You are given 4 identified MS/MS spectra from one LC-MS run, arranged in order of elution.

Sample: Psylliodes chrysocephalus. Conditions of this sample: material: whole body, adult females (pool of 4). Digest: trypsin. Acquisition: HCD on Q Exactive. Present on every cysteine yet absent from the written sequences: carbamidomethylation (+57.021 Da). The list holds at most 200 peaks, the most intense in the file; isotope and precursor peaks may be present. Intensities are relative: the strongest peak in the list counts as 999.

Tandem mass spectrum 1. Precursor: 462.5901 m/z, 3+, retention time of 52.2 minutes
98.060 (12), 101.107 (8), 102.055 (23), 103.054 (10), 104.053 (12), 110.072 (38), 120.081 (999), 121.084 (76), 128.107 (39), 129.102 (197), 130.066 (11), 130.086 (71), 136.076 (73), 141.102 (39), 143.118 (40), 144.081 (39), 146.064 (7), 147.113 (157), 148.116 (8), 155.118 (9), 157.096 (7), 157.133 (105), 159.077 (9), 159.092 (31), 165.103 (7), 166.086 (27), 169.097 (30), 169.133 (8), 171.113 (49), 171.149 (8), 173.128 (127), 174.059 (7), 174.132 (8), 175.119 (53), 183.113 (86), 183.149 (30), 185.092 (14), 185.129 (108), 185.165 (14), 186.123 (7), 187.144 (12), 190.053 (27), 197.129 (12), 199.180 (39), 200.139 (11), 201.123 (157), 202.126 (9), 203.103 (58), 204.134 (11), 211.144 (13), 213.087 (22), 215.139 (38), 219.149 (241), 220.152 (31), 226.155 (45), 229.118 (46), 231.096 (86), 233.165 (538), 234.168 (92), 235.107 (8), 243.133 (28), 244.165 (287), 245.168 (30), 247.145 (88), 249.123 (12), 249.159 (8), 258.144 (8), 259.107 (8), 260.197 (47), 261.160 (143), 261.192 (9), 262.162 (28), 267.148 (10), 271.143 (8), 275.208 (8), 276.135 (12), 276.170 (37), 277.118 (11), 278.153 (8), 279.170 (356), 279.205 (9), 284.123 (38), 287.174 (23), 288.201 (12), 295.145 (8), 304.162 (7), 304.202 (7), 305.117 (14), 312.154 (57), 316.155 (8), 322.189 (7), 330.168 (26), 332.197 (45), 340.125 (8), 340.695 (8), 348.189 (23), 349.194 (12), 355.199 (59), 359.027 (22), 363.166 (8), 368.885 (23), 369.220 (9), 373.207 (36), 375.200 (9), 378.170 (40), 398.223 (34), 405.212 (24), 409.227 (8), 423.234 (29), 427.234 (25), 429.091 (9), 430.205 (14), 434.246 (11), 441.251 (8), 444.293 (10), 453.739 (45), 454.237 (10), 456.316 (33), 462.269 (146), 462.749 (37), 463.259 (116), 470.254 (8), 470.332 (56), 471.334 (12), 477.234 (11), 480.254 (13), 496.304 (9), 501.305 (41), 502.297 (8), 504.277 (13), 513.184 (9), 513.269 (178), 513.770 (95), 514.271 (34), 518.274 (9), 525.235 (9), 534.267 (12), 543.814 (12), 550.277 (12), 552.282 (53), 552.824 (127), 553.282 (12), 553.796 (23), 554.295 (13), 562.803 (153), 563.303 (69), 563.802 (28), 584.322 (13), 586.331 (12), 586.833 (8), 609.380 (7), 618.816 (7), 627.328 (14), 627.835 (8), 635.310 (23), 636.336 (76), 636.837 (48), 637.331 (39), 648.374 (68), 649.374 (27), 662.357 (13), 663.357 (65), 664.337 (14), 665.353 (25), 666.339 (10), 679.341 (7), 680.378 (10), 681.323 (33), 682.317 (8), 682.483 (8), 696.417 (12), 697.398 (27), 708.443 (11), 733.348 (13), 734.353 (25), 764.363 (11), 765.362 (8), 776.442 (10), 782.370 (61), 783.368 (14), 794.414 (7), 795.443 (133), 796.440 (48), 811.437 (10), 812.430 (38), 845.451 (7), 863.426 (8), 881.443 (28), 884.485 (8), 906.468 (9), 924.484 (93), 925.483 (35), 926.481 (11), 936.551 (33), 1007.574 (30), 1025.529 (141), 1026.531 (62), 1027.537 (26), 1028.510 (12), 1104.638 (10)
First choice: LFVTEFFKEPK isolated at M+1
Certainty: 99%
Peak assignments:
* 101.107 = imm(K)
* 102.055 = imm(E)
* 120.081 = imm(F)
* 121.084 = imm(F) iso1
* 129.102 = y1-H2O
* 130.086 = y1-NH3
* 147.113 = y1
* 148.116 = y1 iso1
* 173.128 = int. VT-CO
* 174.132 = int. VT-CO iso1
* 183.113 = int. VT-H2O
* 201.123 = int. VT
* 202.126 = int. VT iso1
* 203.103 = int. TE-CO
* 213.087 = int. TE-H2O
* 219.149 = int. FV-CO
* 220.152 = int. FV-CO iso1
* 226.155 = y2-H2O
* 231.096 = int. TE
* 233.165 = a2
* 234.168 = a2 iso1
* 244.165 = y2
* 245.168 = y2 iso1
* 247.145 = int. FV
* 249.123 = int. EF-CO
* 258.144 = int. KE
* 259.107 = int. EF-H2O
* 261.160 = b2
* 262.162 = b2 iso1
* 267.148 = int. FF-CO
* 276.170 = int. FK
* 277.118 = int. EF
* 295.145 = int. FF
* 312.154 = int. VTE-H2O
* 330.168 = int. VTE
* 348.189 = int. FVT
* 349.194 = int. FVT iso1
* 355.199 = y3-H2O
* 373.207 = y3
* 398.223 = y6++
* 405.212 = int. FKE
* 453.739 = y7-H2O++
* 454.237 = y7-H2O++ iso1
* 477.234 = int. FVTE
* 501.305 = y4
* 513.269 = y8++
* 513.770 = y8++ iso1
* 514.271 = y8++ iso2
* 525.235 = int. TEFF
* 552.282 = int. EFFK
* 553.282 = int. EFFK iso1
* 553.796 = y9-H2O++
* 554.295 = y9-H2O++ iso1
* 562.803 = y9++
* 563.303 = y9++ iso1
* 563.802 = y9++ iso2
* 627.328 = y10-H2O++
* 627.835 = y10-H2O++ iso1
* 636.336 = y10++
* 636.837 = y10++ iso1
* 648.374 = y5
* 649.374 = y5 iso1
* 795.443 = y6
* 796.440 = y6 iso1
* 906.468 = y7-H2O
* 924.484 = y7
* 925.483 = y7 iso1
* 926.481 = y7 iso2
* 1025.529 = y8
* 1026.531 = y8 iso1
* 1027.537 = y8 iso2

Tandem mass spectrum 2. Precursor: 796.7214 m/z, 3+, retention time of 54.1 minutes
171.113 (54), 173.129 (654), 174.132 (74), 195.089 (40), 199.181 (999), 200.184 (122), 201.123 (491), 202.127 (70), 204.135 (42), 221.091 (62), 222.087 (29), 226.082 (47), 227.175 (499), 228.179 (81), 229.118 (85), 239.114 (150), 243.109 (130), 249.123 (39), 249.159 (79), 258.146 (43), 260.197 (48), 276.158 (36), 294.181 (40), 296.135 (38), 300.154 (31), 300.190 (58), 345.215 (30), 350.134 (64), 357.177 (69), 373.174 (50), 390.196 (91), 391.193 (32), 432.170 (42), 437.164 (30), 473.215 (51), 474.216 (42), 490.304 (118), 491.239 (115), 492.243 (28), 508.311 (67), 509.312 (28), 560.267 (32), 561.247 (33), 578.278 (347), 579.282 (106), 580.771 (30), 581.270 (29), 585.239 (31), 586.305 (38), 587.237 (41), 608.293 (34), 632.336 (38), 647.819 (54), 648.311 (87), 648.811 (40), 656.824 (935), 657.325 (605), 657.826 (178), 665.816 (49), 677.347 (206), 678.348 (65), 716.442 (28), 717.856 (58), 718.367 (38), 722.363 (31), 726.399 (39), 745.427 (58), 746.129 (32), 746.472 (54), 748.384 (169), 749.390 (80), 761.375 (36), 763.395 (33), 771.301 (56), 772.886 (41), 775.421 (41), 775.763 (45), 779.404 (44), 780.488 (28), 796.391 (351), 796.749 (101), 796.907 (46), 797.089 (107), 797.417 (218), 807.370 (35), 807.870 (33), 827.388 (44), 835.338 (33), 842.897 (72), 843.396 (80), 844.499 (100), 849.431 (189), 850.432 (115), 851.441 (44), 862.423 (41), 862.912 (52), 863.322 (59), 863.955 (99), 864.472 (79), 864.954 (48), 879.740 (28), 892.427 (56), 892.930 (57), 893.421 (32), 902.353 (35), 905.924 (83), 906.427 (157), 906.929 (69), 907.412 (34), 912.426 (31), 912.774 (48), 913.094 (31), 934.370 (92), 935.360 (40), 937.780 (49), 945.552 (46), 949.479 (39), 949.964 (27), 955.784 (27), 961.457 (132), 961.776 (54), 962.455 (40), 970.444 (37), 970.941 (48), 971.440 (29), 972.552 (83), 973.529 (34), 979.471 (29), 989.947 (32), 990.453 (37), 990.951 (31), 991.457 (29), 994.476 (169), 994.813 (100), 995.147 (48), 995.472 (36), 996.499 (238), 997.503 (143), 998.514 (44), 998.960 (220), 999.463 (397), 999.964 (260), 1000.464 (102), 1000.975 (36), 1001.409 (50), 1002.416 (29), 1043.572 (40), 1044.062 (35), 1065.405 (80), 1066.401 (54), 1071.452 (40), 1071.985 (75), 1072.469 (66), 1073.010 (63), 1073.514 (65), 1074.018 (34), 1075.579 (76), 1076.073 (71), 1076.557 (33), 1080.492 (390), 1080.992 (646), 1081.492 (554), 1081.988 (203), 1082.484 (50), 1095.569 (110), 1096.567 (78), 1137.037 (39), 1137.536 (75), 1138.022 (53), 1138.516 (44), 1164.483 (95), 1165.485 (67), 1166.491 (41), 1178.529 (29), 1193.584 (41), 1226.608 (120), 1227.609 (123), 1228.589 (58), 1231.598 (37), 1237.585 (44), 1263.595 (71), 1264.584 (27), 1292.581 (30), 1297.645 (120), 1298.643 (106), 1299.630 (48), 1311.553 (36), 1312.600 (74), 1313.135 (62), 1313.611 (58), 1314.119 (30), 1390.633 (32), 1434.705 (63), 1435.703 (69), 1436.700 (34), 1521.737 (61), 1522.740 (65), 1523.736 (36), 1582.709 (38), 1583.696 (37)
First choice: LLYGESAMSHAMVFTAVSTNEK isolated at M+2
Certainty: 99%
Peak assignments:
* 199.181 = a2
* 200.184 = a2 iso1
* 227.175 = b2
* 228.179 = b2 iso1
* 258.146 = y2-H2O
* 276.158 = y2
* 296.135 = int. SHA
* 350.134 = int. YGE
* 373.174 = y3-NH3
* 390.196 = y3
* 432.170 = int. STNE
* 437.164 = int. YGES
* 560.267 = y5-H2O
* 561.247 = y5-NH3
* 578.278 = y5
* 579.282 = y5 iso1
* 580.771 = b11++
* 581.270 = b11++ iso1
* 677.347 = y6
* 678.348 = y6 iso1
* 717.856 = y13++
* 748.384 = y7
* 749.390 = y7 iso1
* 761.375 = y14++
* 849.431 = y8
* 850.432 = y8 iso1
* 851.441 = y8 iso2
* 905.924 = y17++
* 906.427 = y17++ iso1
* 906.929 = y17++ iso2
* 970.444 = y18++
* 970.941 = y18++ iso1
* 971.440 = y18++ iso2
* 979.471 = y9-NH3
* 989.947 = y19-H2O++
* 990.453 = y19-H2O++ iso1
* 990.951 = y19-H2O++ iso2
* 991.457 = y19-H2O++ iso3
* 996.499 = y9
* 997.503 = y9 iso1
* 998.514 = y9 iso2
* 1071.985 = y20-NH3++
* 1080.492 = y20++
* 1080.992 = y20++ iso1
* 1081.492 = y20++ iso2
* 1081.988 = y20++ iso3
* 1095.569 = y10
* 1096.567 = y10 iso1
* 1137.037 = y21++
* 1137.536 = y21++ iso1
* 1226.608 = y11
* 1227.609 = y11 iso1
* 1297.645 = y12
* 1298.643 = y12 iso1
* 1434.705 = y13
* 1435.703 = y13 iso1
* 1436.700 = y13 iso2
* 1521.737 = y14
* 1522.740 = y14 iso1
* 1523.736 = y14 iso2

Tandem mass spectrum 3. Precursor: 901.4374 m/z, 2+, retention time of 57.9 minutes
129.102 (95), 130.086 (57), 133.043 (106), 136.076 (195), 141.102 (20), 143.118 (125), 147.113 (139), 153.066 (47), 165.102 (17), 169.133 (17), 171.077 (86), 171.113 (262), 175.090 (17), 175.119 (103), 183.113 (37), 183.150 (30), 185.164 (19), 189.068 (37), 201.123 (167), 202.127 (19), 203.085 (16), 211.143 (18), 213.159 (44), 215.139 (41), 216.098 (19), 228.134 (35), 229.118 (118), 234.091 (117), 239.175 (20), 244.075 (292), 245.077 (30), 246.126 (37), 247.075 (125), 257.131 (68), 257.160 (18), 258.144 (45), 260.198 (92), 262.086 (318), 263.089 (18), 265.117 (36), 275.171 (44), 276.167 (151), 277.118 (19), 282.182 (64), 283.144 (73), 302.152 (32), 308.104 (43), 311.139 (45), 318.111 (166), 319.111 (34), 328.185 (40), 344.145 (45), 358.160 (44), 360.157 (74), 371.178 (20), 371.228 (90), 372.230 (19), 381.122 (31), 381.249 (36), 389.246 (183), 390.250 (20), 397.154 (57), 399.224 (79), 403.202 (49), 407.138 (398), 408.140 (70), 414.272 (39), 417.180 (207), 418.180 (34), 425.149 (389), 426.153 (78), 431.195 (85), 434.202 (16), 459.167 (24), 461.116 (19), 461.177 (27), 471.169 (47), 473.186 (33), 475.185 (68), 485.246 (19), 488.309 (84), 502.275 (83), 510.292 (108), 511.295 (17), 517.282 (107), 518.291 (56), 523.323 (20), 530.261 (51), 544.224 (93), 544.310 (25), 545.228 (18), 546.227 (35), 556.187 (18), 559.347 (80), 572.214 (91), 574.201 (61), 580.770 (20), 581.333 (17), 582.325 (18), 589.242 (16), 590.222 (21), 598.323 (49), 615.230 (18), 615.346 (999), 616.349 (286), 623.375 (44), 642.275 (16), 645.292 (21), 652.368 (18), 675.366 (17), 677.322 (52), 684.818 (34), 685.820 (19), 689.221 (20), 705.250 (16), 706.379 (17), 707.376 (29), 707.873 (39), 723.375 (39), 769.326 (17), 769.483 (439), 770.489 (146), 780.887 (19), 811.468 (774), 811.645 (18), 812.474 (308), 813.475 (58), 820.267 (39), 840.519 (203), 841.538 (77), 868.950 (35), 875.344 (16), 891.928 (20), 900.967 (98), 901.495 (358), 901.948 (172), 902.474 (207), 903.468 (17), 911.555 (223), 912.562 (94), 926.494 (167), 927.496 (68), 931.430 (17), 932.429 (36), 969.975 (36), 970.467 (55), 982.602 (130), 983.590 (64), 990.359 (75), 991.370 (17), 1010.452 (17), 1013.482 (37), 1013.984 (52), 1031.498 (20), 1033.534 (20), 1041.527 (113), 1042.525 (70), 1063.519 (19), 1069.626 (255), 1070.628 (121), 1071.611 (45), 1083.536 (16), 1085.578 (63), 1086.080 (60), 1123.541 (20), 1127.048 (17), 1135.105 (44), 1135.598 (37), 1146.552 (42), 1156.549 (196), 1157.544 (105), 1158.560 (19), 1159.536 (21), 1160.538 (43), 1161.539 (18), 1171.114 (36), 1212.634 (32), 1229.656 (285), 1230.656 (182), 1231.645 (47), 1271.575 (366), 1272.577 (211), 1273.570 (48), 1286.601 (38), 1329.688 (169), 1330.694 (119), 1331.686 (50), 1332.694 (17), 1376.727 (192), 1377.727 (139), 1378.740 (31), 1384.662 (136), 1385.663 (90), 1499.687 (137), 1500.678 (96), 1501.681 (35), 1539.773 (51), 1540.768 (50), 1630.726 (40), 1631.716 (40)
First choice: CTYFCSAAAPLAVEIK isolated at M+1
Certainty: 99%
Peak assignments:
* 129.102 = y1-H2O
* 130.086 = y1-NH3
* 133.043 = a1
* 136.076 = imm(Y)
* 147.113 = y1
* 234.091 = a2
* 244.075 = b2-H2O
* 245.077 = b2-H2O iso1
* 260.198 = y2
* 262.086 = b2
* 263.089 = b2 iso1
* 282.182 = int. APL
* 371.228 = y3-H2O
* 372.230 = y3-H2O iso1
* 381.249 = int. PLAV
* 397.154 = a3
* 407.138 = b3-H2O
* 408.140 = b3-H2O iso1
* 425.149 = b3
* 426.153 = b3 iso1
* 471.169 = int. YFC
* 488.309 = y4
* 510.292 = int. PLAVE
* 511.295 = int. PLAVE iso1
* 544.224 = a4
* 545.228 = a4 iso1
* 559.347 = y5
* 572.214 = b4
* 623.375 = int. PLAVEI
* 769.483 = y7
* 770.489 = y7 iso1
* 840.519 = y8
* 891.928 = parent-H2O++
* 911.555 = y9
* 912.562 = y9 iso1
* 982.602 = y10
* 1069.626 = y11
* 1070.628 = y11 iso1
* 1212.634 = y12-NH3
* 1229.656 = y12
* 1230.656 = y12 iso1
* 1376.727 = y13
* 1377.727 = y13 iso1
* 1378.740 = y13 iso2

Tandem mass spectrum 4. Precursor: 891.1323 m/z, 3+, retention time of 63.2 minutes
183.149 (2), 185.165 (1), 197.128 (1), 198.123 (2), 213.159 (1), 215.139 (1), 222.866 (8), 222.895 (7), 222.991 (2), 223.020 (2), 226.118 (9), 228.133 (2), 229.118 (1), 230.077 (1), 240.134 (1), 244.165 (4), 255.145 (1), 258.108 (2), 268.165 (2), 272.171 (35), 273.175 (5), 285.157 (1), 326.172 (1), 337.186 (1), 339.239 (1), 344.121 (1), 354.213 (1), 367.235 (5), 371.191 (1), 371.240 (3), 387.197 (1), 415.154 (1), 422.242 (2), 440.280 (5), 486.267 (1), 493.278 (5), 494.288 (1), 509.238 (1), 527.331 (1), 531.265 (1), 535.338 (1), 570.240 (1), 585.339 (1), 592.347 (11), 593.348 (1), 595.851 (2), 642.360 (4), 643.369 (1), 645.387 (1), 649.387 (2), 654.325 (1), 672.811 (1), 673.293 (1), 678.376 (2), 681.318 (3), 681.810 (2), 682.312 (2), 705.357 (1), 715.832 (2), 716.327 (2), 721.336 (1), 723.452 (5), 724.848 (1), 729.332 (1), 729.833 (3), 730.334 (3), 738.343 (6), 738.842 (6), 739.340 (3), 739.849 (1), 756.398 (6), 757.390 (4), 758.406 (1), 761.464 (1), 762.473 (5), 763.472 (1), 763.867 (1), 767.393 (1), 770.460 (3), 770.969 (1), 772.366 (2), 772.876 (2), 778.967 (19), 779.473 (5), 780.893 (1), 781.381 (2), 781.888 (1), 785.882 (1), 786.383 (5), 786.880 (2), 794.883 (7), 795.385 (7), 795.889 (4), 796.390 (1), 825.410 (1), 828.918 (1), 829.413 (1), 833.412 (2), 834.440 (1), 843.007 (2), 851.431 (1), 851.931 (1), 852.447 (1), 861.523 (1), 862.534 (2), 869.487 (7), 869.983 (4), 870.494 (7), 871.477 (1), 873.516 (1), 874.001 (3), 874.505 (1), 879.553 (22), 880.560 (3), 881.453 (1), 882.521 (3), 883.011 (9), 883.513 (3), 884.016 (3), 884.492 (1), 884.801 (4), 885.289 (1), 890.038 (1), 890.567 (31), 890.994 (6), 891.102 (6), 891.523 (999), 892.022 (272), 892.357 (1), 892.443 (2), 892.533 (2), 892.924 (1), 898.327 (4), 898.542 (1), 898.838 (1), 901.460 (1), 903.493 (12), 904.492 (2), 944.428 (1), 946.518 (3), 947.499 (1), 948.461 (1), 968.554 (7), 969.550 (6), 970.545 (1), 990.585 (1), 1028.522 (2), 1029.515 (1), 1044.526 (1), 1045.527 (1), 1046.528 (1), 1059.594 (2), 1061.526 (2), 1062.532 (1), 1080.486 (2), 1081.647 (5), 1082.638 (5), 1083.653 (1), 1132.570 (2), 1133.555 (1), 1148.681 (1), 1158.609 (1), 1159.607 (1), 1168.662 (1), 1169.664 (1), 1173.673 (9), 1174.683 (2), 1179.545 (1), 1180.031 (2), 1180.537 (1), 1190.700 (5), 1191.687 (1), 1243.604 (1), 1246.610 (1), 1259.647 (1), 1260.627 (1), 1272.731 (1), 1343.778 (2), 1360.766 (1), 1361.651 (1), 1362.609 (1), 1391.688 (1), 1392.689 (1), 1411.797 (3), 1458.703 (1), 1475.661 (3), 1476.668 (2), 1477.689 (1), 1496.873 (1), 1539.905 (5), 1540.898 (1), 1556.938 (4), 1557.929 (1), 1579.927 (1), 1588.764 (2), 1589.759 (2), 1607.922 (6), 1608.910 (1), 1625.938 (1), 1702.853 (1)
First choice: IEEHPVQLDANDNIIVLNGVVDPR isolated at M+2
Certainty: 99%
Peak assignments:
* 215.139 = a2
* 255.145 = y2-NH3
* 272.171 = y2
* 273.175 = y2 iso1
* 285.157 = int. LNG
* 344.121 = int. NDN
* 371.191 = int. GVVD
* 387.197 = y3
* 486.267 = y4
* 509.238 = b4
* 531.265 = b9++
* 585.339 = y5
* 642.360 = y6
* 643.369 = y6 iso1
* 672.811 = b12-NH3++
* 681.318 = b12++
* 705.357 = b6
* 729.332 = b13-H2O++
* 729.833 = b13-NH3++
* 730.334 = b13-NH3++ iso1
* 738.343 = b13++
* 738.842 = b13++ iso1
* 739.340 = b13++ iso2
* 756.398 = y7
* 785.882 = b14-H2O++
* 786.383 = b14-NH3++
* 786.880 = b14-NH3++ iso1
* 794.883 = b14++
* 795.385 = b14++ iso1
* 795.889 = b14++ iso2
* 796.390 = b14++ iso3
* 833.412 = b7
* 851.431 = b15++
* 851.931 = b15++ iso1
* 852.447 = y8-NH3
* 869.487 = y8
* 870.494 = y8 iso1
* 884.801 = parent-NH3+++
* 946.518 = b8
* 968.554 = y9
* 969.550 = y9 iso1
* 1061.526 = b9
* 1062.532 = b9 iso1
* 1081.647 = y10
* 1132.570 = b10
* 1246.610 = b11
* 1361.651 = b12
* 1475.661 = b13
* 1476.668 = b13 iso1
* 1588.764 = b14
* 1589.759 = b14 iso1